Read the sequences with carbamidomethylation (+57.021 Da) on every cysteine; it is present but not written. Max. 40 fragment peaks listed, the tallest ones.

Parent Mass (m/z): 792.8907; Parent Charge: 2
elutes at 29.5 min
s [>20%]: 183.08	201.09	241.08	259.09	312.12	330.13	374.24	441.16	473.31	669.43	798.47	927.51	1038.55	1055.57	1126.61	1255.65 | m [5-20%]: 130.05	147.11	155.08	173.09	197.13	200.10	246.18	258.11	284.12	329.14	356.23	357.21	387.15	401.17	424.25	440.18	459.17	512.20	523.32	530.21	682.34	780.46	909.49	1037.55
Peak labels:
147.11,y1
246.18,y2
374.24,y3
473.31,y4
669.43,y6
798.47,y7
927.51,y8
1055.57,y9
1126.61,y10
1255.65,y11
201.09,b2
330.13,b3
459.17,b4
530.21,b5
356.23,y3-H2O
357.21,y3-NH3
780.46,y7-H2O
1038.55,y9-NH3
183.08,b2-H2O
312.12,b3-H2O
441.16,b4-H2O
512.20,b5-H2O
173.09,a2
197.13,internal PV
200.10,internal AQ
241.08,internal EE-H2O
258.11,internal QE
259.09,internal EE
329.14,internal EAQ
387.15,internal QEE
401.17,internal AEEA
424.25,internal PVVQ
523.32,internal PVVQV
Suggested sequence: EAEEAQEEPVVQVK (prob. 99%)
PTMs: none; Monoisotopic mass: 1583.7679 Da; Explained intensity: 93%; Organism: Sordaria macrospora; Measured neutral mass: 1583.767 Da; Order not fixed by the main ion series: E1-A2, P9-V10

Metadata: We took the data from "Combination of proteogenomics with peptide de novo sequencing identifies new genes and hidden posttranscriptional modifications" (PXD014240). Sample origin: Sordaria macrospora. Experimental condition: strain: R19027 (wild type); genotype: wild type; genome: PRJNA391581; material: mycelium; time: 7 days; medium: BMM liquid medium; method: trypsin digestion, pH 8. The protease used was trypsin.